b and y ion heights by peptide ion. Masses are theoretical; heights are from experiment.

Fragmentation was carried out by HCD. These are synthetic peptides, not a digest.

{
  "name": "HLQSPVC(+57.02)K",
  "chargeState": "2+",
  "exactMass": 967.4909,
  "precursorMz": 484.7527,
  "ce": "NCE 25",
  "m_z": [147.113, 251.150, 282.150, 307.143, 379.209, 466.241, 503.265, 590.297, 662.362, 718.355, 822.393, 831.439],
  "I": [0.20, 1.00, 0.07, 0.39, 0.10, 0.13, 0.12, 0.18, 0.37, 0.76, 0.11, 0.40],
  "ann": ["y1", "b2", "b5++", "y2", "b3", "b4", "y4", "y5", "b6", "y6", "b7", "y7"]
}

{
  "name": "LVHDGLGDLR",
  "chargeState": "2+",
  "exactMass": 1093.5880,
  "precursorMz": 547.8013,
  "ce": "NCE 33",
  "m_z": [175.119, 213.160, 288.203, 350.219, 441.725, 460.251, 465.246, 491.259, 522.267, 573.336, 630.357, 635.351, 745.384, 807.400, 882.443],
  "I": [0.15, 0.03, 0.90, 0.16, 1.00, 0.06, 0.06, 0.11, 0.03, 0.03, 0.45, 0.03, 0.61, 0.11, 0.29],
  "ann": ["y1", "b2", "y2", "b3", "y8++", "y4", "b4", "y9++", "b5", "y5", "y6", "b6", "y7", "b8", "y8"]
}

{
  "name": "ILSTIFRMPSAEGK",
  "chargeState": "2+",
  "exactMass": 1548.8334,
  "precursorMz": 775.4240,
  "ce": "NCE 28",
  "m_z": [147.113, 204.134, 227.175, 314.207, 333.177, 415.255, 588.299, 618.824, 662.340, 718.882, 831.509, 875.440, 962.549, 1022.509, 1135.593, 1146.634, 1217.671, 1236.641, 1323.673, 1346.714, 1403.735],
  "I": [0.36, 0.71, 0.52, 0.18, 0.11, 0.20, 0.47, 0.10, 1.00, 0.75, 0.14, 0.16, 0.39, 0.64, 0.32, 0.13, 0.25, 0.20, 0.78, 0.60, 0.22],
  "ann": ["y1", "y2", "b2", "b3", "y3", "b4", "y6", "y11++", "y12++", "y13++", "b7", "y8", "b8", "y9", "y10", "b10", "b11", "y11", "y12", "b12", "b13"]
}

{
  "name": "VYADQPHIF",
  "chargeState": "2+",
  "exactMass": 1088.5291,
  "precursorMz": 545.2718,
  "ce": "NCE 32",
  "m_z": [166.086, 263.139, 279.170, 334.176, 416.229, 495.738, 513.282, 641.341, 756.367, 811.373, 827.405, 990.468],
  "I": [0.23, 0.59, 0.06, 0.06, 0.21, 0.03, 0.85, 0.12, 0.26, 0.06, 1.00, 0.41],
  "ann": ["y1", "b2", "y2", "b3", "y3", "y8++", "y4", "y5", "y6", "b7", "y7", "y8"]
}

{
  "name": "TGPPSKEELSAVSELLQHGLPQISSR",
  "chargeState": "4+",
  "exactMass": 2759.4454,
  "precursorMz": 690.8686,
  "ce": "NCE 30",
  "m_z": [159.076, 175.119, 256.129, 344.193, 349.179, 349.183, 413.701, 440.214, 462.267, 470.243, 497.775, 513.759, 549.277, 561.804, 568.309, 590.326, 598.812, 618.346, 635.330, 642.328, 674.888, 687.378, 692.032, 697.352, 739.410, 763.391, 774.420, 782.926, 800.462, 803.431, 826.394, 832.460, 835.782, 857.484, 867.979, 868.133, 911.495, 939.478, 952.492, 981.002, 994.543, 1026.510, 1037.544, 1097.547, 1122.601, 1196.616],
  "I": [0.11, 0.06, 0.05, 0.50, 0.13, 0.13, 0.05, 0.02, 0.13, 0.14, 0.13, 0.10, 0.09, 0.05, 0.03, 0.08, 0.08, 0.17, 0.03, 0.05, 0.18, 0.90, 0.04, 0.07, 0.16, 0.05, 0.08, 1.00, 0.05, 0.05, 0.30, 0.45, 0.11, 0.21, 0.23, 0.05, 0.26, 0.18, 0.03, 0.19, 0.16, 0.07, 0.14, 0.19, 0.06, 0.03],
  "ann": ["b2", "y1", "b3", "y6++", "b7++", "y3", "b8++", "b5", "y4", "b9++", "y9++", "b10++", "b11++", "y10++", "b6", "y5", "b12++", "y11++", "b18+++", "b13++", "y12++", "y6", "b20+++", "b7", "y13++", "b15++", "y21+++", "y14++", "y7", "y22+++", "b8", "y15++", "y23+++", "y8", "y16++", "y24+++", "y17++", "b9", "b18++", "b19++", "y9", "b10", "b20++", "b11", "y10", "b12"]
}

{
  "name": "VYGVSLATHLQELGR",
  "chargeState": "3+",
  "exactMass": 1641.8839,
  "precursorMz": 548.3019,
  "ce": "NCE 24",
  "m_z": [175.119, 263.139, 320.160, 345.224, 477.262, 569.322, 612.838, 662.373, 690.382, 690.883, 772.415, 953.516, 1024.553],
  "I": [0.02, 0.17, 0.09, 0.02, 0.03, 0.07, 0.33, 0.06, 0.02, 1.00, 0.22, 0.02, 0.02],
  "ann": ["y1", "b2", "b3", "y3", "y8++", "y10++", "y11++", "y12++", "b7", "y13++", "y14++", "y8", "y9"]
}

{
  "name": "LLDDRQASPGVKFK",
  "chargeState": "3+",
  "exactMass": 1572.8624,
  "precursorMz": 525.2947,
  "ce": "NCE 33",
  "m_z": [147.113, 227.175, 294.181, 338.213, 342.202, 371.198, 381.729, 406.717, 422.276, 450.233, 457.229, 481.277, 521.345, 559.327, 578.366, 613.330, 616.841, 640.852, 674.354, 675.419, 714.386, 730.896, 741.389, 762.451, 812.426, 833.488, 899.458, 961.547, 1053.532, 1152.601],
  "I": [0.17, 0.21, 0.33, 0.31, 0.02, 0.04, 0.04, 0.03, 0.16, 0.02, 0.01, 0.01, 0.04, 0.11, 0.09, 0.03, 0.35, 0.01, 1.00, 0.42, 0.01, 0.52, 0.04, 0.06, 0.07, 0.01, 0.12, 0.01, 0.01, 0.01],
  "ann": ["y1", "b2", "y2", "y6++", "b3", "b6++", "y7++", "b7++", "y3", "b8++", "b4", "y9++", "y4", "y10++", "y5", "b5", "y11++", "b12++", "y12++", "y6", "b13++", "y13++", "b6", "y7", "b7", "y8", "b8", "y9", "b10", "b11"]
}

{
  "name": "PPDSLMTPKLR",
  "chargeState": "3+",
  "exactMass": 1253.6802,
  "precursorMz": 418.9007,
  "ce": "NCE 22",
  "m_z": [104.051, 175.119, 195.113, 257.179, 288.203, 307.703, 310.140, 373.223, 397.172, 416.298, 429.765, 473.281, 510.256, 513.351, 530.795, 540.792, 579.321, 614.398, 641.296, 742.344, 745.439, 858.523, 945.555, 1060.582],
  "I": [0.02, 0.02, 0.01, 0.27, 0.03, 0.06, 0.02, 0.02, 0.01, 0.04, 0.01, 0.07, 0.13, 0.38, 0.12, 0.01, 1.00, 0.09, 0.15, 0.04, 0.04, 0.01, 0.02, 0.01],
  "ann": ["imm(M)", "y1", "b2", "y4++", "y2", "y5++", "b3", "y6++", "b4", "y3", "y7++", "y8++", "b5", "y4", "y9++", "b10++", "y10++", "y5", "b6", "b7", "y6", "y7", "y8", "y9"]
}

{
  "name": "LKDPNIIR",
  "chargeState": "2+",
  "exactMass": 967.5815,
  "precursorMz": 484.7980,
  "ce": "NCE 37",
  "m_z": [175.119, 242.186, 288.203, 306.695, 357.213, 364.208, 401.287, 428.256, 515.330, 568.309, 612.383, 681.393, 727.410, 855.505],
  "I": [0.09, 0.05, 0.02, 0.03, 0.07, 0.01, 0.02, 0.03, 0.03, 0.01, 1.00, 0.01, 0.16, 0.02],
  "ann": ["y1", "b2", "y2", "y5++", "b3", "y6++", "y3", "y7++", "y4", "b5", "y5", "b6", "y6", "y7"]
}

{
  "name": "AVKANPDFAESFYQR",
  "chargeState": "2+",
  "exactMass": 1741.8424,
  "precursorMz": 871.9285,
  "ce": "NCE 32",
  "m_z": [171.113, 175.119, 299.208, 370.245, 466.241, 484.288, 613.309, 630.288, 700.341, 786.876, 829.384, 900.421, 1047.489, 1162.516, 1259.569, 1373.612, 1444.649, 1572.744],
  "I": [0.03, 0.15, 0.05, 0.22, 0.04, 0.16, 0.03, 0.03, 0.19, 0.26, 0.12, 0.18, 0.36, 0.11, 1.00, 0.33, 0.39, 0.04],
  "ann": ["b2", "y1", "b3", "b4", "y3", "b5", "y4", "y10++", "y5", "y13++", "y6", "y7", "y8", "y9", "y10", "y11", "y12", "y13"]
}

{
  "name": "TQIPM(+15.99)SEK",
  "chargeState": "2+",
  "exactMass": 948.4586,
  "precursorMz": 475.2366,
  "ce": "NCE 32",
  "m_z": [147.113, 230.114, 276.155, 304.141, 343.198, 360.683, 363.187, 424.713, 510.223, 607.276, 720.360, 848.418],
  "I": [0.02, 1.00, 0.01, 0.07, 0.06, 0.01, 0.08, 0.01, 0.04, 0.78, 0.33, 0.01],
  "ann": ["y1", "b2", "y2", "y5++", "b3", "y6++", "y3", "y7++", "y4", "y5", "y6", "y7"]
}

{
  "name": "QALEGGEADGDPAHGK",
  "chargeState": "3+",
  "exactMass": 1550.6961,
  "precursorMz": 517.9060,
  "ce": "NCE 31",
  "m_z": [147.113, 200.103, 204.134, 255.145, 313.187, 341.193, 398.683, 412.230, 434.201, 442.230, 499.251, 509.283, 527.233, 555.744, 620.265, 624.310, 676.807, 681.331, 685.315, 796.358, 867.396, 1110.481],
  "I": [0.14, 0.09, 0.26, 0.42, 0.07, 0.14, 0.11, 0.06, 0.14, 0.06, 0.04, 1.00, 0.06, 0.41, 0.21, 0.11, 0.10, 0.36, 0.14, 0.41, 0.24, 0.05],
  "ann": ["y1", "b2", "y2", "y5++", "b3", "y3", "y8++", "y4", "y9++", "b4", "b5", "y5", "y11++", "y12++", "y13++", "y6", "y14++", "y7", "b7", "y8", "y9", "y12"]
}

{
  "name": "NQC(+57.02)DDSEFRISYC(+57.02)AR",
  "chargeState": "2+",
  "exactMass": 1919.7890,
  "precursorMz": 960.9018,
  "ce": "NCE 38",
  "m_z": [175.119, 243.109, 246.156, 403.139, 406.187, 463.237, 536.771, 569.250, 644.809, 656.282, 702.322, 759.836, 769.366, 903.880, 1152.438],
  "I": [0.36, 0.23, 0.10, 0.05, 0.11, 0.05, 0.46, 0.11, 1.00, 0.42, 0.55, 0.05, 0.27, 0.04, 0.05],
  "ann": ["y1", "b2", "y2", "b3", "y3", "y7++", "y8++", "y4", "y10++", "y5", "y11++", "y12++", "y6", "y14++", "b9"]
}

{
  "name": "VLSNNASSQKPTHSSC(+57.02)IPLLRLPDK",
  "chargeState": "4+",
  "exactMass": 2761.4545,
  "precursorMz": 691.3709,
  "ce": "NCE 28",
  "m_z": [147.113, 213.160, 300.192, 359.193, 414.235, 476.303, 563.796, 578.650, 621.349, 628.378, 682.849, 686.347, 693.046, 699.892, 722.056, 741.462, 745.735, 768.422, 769.882, 783.750, 821.764, 850.775, 867.472, 888.469, 906.439, 931.519, 951.599, 1039.065, 1082.581, 1311.745],
  "I": [0.13, 0.36, 0.06, 0.04, 0.03, 0.27, 0.04, 0.08, 0.04, 0.02, 0.20, 0.06, 0.03, 0.04, 0.14, 0.04, 0.21, 0.06, 0.03, 0.15, 0.15, 1.00, 0.25, 0.17, 0.03, 0.06, 0.63, 0.06, 0.12, 0.05],
  "ann": ["y1", "b2", "b3", "y3", "b4", "y8++", "b11++", "y15+++", "y16+++", "y5", "b13++", "b7", "y18+++", "y12++", "y19+++", "y6", "y20+++", "y13++", "b15++", "y21+++", "y22+++", "y23+++", "y15++", "y24+++", "b17++", "y16++", "y8", "y18++", "y19++", "y11"]
}